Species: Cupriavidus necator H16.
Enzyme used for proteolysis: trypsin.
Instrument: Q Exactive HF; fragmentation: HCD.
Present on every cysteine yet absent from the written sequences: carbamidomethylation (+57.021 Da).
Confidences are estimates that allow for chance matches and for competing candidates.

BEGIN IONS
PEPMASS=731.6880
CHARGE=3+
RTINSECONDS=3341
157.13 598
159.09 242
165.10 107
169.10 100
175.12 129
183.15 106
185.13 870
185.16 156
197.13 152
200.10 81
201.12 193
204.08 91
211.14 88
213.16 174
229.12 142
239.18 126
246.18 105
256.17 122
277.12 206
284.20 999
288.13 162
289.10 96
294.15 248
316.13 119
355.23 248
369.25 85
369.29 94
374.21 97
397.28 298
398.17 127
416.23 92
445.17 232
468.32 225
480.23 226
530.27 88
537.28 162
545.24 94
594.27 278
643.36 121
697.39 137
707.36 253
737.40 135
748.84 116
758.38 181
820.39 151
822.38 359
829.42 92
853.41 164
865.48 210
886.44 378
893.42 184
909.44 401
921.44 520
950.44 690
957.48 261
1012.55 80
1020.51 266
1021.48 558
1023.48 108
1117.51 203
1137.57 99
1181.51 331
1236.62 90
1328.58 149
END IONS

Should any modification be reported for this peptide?
Yes, specifically deamidation on N7 and oxidation on M20.

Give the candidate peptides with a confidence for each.
* AIVLAGN[Deamidated]GPAFCAGADLNWM[Oxidation]K (0.95)

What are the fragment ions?
294.15 → y2+
480.23 → y3+
594.27 → y4+
707.36 → y5+
822.38 → y6+
893.42 → y7+
950.44 → y8+
1021.48 → y9+
1181.51 → y10+
1328.58 → y11+
748.84 → y13++
185.13 → b2+
284.20 → b3+
397.28 → b4+
468.32 → b5+
697.39 → b8+
865.48 → b10+
1012.55 → b11+
277.12 → y2-NH3+
416.23 → y3-CH4SO+
530.27 → y4-CH4SO+
643.36 → y5-CH4SO+
758.38 → y6-CH4SO+
829.42 → y7-CH4SO+
886.44 → y8-CH4SO+
957.48 → y9-CH4SO+
1117.51 → y10-CH4SO+
157.13 → a2+
369.29 → a4+
169.10 → PA internal
185.16 → IV-CO internal
200.10 → AGA internal
201.12 → DL-CO internal
213.16 → IV internal
229.12 → DL internal
289.10 → CAG internal
159.09 → immonium W

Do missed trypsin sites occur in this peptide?
Zero missed sites.

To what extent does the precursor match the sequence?
Computed m/z 731.6871, giving +1.2 ppm error.

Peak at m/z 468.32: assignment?
The ion b5+ accounts for m/z 468.32: the first 5 residues (AIVLA), charge 1+.

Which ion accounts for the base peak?
m/z 284.20: b3+, the first 3 residues (AIV), charge 1+.